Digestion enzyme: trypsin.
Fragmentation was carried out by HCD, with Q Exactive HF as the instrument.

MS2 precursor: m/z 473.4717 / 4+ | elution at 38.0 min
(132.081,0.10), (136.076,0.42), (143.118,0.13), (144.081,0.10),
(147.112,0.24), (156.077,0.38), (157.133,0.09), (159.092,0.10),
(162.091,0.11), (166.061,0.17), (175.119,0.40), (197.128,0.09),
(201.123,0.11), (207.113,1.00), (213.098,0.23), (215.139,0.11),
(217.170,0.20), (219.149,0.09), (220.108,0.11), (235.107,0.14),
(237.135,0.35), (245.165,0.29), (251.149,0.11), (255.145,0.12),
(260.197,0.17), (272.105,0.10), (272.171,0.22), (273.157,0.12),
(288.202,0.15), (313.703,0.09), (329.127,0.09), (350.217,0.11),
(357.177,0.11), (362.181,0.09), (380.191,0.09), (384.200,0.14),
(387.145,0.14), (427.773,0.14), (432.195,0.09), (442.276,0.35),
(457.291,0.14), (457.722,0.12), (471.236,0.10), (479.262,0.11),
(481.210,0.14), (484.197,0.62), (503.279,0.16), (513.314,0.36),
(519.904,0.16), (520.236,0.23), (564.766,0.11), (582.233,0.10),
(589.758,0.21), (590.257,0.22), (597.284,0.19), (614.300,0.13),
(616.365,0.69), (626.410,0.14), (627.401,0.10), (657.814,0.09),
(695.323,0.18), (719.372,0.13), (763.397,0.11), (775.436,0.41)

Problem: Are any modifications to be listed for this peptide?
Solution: Yes. On the peptide: propionamide on C14.

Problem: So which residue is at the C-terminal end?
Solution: Histidine (H).

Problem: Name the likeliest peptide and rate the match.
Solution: SFVHLEPMSHELPC[Propionamide]GH
Probability correct: 99%

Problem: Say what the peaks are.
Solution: 156.077 -> y_1 | 207.113 -> a_2 | 213.098 -> y_2 | 235.107 -> b_2 | 329.127 -> int PC[Propionamide]G | 350.217 -> int VHL | 362.181 -> int HLE-H2O | 380.191 -> int HLE | 384.200 -> int FVH | 387.145 -> y_3 | 432.195 -> y_7²⁺ | 471.236 -> b_4 | 479.262 -> int VHLE | 484.197 -> y_4 | 519.904 -> y_13³⁺ | 520.236 -> y_13³⁺ 13C | 582.233 -> int PMSHE | 589.758 -> y_10²⁺ | 590.257 -> y_10²⁺ 13C | 597.284 -> y_5 | 695.323 -> int PMSHEL

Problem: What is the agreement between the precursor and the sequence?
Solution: +1.3 ppm, based on a calculated m/z of 473.4711.

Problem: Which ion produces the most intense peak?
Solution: m/z 207.113 = a_2; the first 2 residues (SF), charge 1+, minus CO.

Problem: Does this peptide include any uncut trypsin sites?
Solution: No, none.